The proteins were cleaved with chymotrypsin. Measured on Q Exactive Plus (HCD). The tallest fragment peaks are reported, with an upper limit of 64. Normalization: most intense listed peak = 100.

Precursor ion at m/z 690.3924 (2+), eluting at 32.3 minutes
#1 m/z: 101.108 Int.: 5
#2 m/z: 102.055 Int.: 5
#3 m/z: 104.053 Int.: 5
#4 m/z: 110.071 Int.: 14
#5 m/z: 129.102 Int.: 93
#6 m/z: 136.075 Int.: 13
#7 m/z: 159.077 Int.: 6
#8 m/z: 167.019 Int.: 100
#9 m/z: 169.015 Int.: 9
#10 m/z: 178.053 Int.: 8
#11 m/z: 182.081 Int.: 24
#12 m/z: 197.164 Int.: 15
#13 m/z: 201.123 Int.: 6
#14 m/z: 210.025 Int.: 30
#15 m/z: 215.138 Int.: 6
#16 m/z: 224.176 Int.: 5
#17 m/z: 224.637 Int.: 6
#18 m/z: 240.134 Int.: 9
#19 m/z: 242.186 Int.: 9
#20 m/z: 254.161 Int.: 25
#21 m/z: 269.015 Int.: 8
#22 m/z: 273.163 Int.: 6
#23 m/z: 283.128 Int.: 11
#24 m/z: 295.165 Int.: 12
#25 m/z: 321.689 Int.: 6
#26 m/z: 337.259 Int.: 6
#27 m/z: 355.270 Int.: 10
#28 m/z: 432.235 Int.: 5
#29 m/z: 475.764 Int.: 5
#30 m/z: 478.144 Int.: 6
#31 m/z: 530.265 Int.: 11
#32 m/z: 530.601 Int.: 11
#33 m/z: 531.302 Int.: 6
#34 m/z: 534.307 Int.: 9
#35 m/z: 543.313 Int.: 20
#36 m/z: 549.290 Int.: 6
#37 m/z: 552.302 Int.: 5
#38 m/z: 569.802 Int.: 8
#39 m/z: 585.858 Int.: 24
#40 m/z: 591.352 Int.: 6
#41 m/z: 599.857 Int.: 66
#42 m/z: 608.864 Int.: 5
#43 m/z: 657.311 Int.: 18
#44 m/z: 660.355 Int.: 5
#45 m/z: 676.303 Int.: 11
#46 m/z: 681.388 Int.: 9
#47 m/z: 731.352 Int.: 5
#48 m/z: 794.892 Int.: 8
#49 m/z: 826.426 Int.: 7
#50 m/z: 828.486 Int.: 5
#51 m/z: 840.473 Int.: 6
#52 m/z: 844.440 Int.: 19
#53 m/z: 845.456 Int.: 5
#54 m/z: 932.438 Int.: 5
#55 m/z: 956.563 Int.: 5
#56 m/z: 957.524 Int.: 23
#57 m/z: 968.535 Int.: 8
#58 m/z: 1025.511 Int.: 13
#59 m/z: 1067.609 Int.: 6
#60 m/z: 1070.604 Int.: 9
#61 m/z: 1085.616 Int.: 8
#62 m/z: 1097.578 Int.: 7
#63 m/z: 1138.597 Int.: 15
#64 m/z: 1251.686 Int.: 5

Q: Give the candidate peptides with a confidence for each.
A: KLLSEKEKEIY
Certainty: almost certain
Other candidates: none close

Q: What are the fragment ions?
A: a1+ at 101.108, immonium E at 102.055, immonium Y at 136.075, y1+ at 182.081, b2-H2O+ at 224.176, b2+ at 242.186, y2+ at 295.165, b3-H2O+ at 337.259, b3+ at 355.270, b9-H2O++ at 534.307, b9++ at 543.313, y4+ at 552.302, y9++ at 569.802, b10++ at 599.857, precursor-H2O++ at 681.388, b7+ at 828.486, y8+ at 1025.511, b9-H2O+ at 1067.609, b9+ at 1085.616, y9+ at 1138.597, y10+ at 1251.686